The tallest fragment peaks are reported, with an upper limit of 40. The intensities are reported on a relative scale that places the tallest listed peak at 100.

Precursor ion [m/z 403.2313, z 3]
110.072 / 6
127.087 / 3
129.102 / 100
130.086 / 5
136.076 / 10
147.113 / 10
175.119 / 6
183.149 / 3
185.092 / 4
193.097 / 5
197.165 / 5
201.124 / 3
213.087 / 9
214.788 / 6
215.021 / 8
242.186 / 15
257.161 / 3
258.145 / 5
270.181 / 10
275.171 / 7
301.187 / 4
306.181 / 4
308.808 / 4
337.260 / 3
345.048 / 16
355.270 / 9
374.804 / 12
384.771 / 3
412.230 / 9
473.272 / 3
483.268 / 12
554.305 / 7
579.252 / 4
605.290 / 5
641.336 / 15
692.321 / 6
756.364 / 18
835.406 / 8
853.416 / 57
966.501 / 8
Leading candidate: LKLPDSAAHQK, near certain
Elemental formula: C53H90N16O16
Theoretical neutral mass: 1206.6721 Da
Precursor error: -0.0 ppm
Cleavages seen: 9 of 10
Measured neutral mass: 1206.672 Da
Fragment assignments: 110.072 H immonium; 129.102 y1-H2O; 130.086 y1-NH3; 147.113 y1; 185.092 internal PD-CO; 213.087 internal PD; 242.186 b2; 257.161 y2-H2O; 258.145 y2-NH3; 275.171 y2; 337.260 b3-H2O; 355.270 b3; 412.230 y3; 483.268 y4; 554.305 y5; 579.252 internal PDSAAH; 641.336 y6; 756.364 y7; 835.406 y8-H2O; 853.416 y8; 966.501 y9

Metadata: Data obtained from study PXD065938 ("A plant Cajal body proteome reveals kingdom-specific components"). The sample comes from Nicotiana benthamiana. Sample conditions: material: leaf; extract: streptavidin-enriched biotinylated proteins; treatment: biotin labelling; method: Q Exactive HF, top7; pooled peak list. Digestion was done with trypsin. Fragment peaks have been charge-reduced to 1+ wherever their charge could be determined.